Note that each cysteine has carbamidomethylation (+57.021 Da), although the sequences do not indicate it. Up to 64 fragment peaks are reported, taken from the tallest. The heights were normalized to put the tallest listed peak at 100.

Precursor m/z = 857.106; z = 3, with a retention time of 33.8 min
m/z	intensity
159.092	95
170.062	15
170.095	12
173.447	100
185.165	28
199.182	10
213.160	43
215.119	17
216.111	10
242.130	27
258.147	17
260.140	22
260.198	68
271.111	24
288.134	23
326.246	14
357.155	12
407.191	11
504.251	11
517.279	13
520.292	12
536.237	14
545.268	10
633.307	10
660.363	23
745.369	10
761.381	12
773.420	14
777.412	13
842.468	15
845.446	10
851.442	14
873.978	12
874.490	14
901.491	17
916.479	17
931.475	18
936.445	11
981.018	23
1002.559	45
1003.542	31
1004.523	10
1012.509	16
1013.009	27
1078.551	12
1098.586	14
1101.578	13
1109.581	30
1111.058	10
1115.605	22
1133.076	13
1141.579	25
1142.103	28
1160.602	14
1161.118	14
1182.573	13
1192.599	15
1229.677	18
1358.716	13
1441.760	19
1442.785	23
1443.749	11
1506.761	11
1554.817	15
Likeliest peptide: WTSGIYDKIM[+15.9949]ENLTQIREDIK
Confidence: highly likely, 90%
Chemical formula: C113H181N29O37S; Explained intensity: 42%; Protein match: Bacterial extracellular solute-binding protein, family 7 (HMPREF0397_0438, D5RB53); Protein's organism: Fusobacterium nucleatum; Observed mass: 2568.296 Da
Peak annotations:
159.092  immonium W
260.140  a2
260.198  y2
288.134  b2
357.155  b3-H2O
407.191  YDK internal
545.268  b5
660.363  y5
851.442  precursor-NH3+++
873.978  y14++
901.491  y7
931.475  y15++
981.018  y16-CH4SO++
1002.559  y8
1004.523  y16-NH3++
1013.009  y16++
1109.581  y19-CH4SO++
1133.076  y19-NH3++
1141.579  y19++
1229.677  y10
1358.716  y11
1441.760  y12-CH4SO

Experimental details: Taxon: Fusobacterium nucleatum subsp. nucleatum ATCC 23726. The sample: strain: ATCC 23726. The peptides come from proteins digested with trypsin. Mass spectrometer: Orbitrap Fusion. Fragmentation method: HCD.